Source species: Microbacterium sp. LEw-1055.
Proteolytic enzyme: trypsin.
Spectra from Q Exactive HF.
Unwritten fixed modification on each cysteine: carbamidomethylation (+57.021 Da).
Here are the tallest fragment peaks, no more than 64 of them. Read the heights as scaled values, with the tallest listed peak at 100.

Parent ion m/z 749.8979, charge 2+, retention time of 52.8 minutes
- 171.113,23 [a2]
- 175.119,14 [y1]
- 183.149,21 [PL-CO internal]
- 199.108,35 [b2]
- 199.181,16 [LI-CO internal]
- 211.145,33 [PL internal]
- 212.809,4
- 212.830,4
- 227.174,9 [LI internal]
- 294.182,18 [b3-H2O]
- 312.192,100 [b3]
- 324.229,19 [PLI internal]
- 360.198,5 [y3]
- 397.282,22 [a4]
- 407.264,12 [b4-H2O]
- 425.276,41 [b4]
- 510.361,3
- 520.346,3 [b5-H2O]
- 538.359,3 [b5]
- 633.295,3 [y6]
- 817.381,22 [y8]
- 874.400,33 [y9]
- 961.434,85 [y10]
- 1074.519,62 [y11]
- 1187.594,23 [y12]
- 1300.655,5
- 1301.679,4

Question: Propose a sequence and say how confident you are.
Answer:
#1 TPLIISGPSSGEANR - secure, 99%

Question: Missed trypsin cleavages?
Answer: Zero missed sites.